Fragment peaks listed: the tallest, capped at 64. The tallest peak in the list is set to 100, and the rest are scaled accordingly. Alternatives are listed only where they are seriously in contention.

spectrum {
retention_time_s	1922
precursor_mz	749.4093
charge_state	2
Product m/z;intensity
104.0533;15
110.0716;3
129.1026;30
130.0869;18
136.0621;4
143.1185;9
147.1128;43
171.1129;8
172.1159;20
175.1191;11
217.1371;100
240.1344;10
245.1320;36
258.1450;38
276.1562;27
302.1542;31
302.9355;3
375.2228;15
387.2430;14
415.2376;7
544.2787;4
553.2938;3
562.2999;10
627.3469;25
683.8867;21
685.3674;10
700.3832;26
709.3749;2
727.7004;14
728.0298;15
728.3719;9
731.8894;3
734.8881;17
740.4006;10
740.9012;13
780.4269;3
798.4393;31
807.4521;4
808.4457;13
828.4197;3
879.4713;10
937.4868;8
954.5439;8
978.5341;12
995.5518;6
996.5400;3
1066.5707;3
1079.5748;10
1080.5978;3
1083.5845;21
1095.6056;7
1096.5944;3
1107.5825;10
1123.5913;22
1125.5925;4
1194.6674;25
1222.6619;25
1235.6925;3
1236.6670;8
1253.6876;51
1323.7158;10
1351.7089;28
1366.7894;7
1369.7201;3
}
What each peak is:
* 147.1128 = y1 +K
* 276.1562 = y2 +E
* 375.2228 = y3 +V
* 798.4393 = y7
* 954.5439 = y8 +R
* 1083.5845 = y9 +E
* 1253.6876 = y11 +GI
* 627.3469 = y11^2
* 683.8867 = y12^2 +L
* 245.1320 = b2 +ML
* 302.1542 = b3 +G
* 415.2376 = b4 +I
* 544.2787 = b5 +E
* 700.3832 = b6 +R
* 1123.5913 = b10
* 562.2999 = b10^2
* 1222.6619 = b11 +V
* 1351.7089 = b12 +E
* 129.1026 = y1-18
* 130.0869 = y1-17
* 258.1450 = y2-18
* 780.4269 = y7-18
* 1235.6925 = y11-18
* 1236.6670 = y11-17
* 553.2938 = b10-18^2
* 217.1371 = a2
* 387.2430 = a4
* 1095.6056 = a10
* 1194.6674 = a11
* 1323.7158 = a12
* 740.4006 = prec-18^2
* 740.9012 = prec-17^2
* 143.1185 = internal-LG-28
* 171.1129 = internal-LG
* 104.0533 = M immonium
Sequence: MLGIERPPTQVEK (confidence 99%)
Mods: none
Error: +1.3 ppm
Matched intensity: 77%
Backbone bonds with an ion: 9 of 12
From protein: Iron-sulfur cluster carrier protein (FRAAL6085, Q0RCW5)
Taxon: Frankia alni
Precursor neutral mass: 1496.804 Da
Order taken from the database: P7-Q10

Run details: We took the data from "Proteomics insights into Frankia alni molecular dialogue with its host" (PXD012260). Sample origin: Frankia alni ACN14a. Digestion was done with trypsin. MS/MS acquired on Q Exactive.